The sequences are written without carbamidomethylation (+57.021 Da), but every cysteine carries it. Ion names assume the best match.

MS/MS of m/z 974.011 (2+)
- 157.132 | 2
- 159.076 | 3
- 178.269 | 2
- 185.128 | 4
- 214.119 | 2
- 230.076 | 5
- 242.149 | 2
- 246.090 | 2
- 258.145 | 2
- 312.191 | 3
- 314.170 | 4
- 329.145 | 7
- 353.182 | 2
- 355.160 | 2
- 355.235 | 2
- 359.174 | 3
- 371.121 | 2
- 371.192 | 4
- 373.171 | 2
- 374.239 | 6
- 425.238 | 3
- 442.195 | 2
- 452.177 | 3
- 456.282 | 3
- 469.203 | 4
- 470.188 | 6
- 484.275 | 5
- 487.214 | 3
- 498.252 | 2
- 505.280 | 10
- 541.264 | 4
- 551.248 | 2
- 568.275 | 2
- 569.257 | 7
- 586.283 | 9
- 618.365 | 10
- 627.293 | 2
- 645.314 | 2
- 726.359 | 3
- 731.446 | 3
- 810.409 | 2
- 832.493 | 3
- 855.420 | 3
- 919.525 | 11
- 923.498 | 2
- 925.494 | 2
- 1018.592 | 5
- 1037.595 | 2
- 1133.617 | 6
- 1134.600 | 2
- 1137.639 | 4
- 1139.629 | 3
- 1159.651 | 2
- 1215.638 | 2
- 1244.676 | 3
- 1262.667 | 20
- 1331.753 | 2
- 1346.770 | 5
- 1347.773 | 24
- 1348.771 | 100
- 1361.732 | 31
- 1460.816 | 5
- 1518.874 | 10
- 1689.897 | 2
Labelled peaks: y3 +NIK at 374.239 | y4 +M at 505.280 | y5 +I at 618.365 | y6 +I at 731.446 | y7 +T at 832.493 | y8 +S at 919.525 | y9 +V at 1018.592 | y10 +D at 1133.617 | y11 +E at 1262.667 | y12 +V at 1361.732 | b2 +SA at 159.076 | b3 +V at 258.145 | b4 +D at 373.171 | b5 +N at 487.214 | b6 +V at 586.283 | b4-H2O at 355.160 | b5-H2O at 469.203 | b5-NH3 at 470.188 | b6-H2O at 568.275 | b6-NH3 at 569.257 | internal-VDN at 329.145 | internal-IMN at 359.174
Possible sequences:
- SAVDNVVEDVSTIIMNIK | very high
Share of listed intensity explained: 40% | Observed mass: 1946.007 Da | Cleavage: one end was not made by the enzyme | Order not shown by the fragments: S1-A2, N16-K18

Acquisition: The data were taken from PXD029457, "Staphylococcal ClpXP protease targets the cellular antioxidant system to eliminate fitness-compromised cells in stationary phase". Species sampled: Staphylococcus aureus. Cleavage enzyme: trypsin. Instrument used: Orbitrap Fusion Lumos.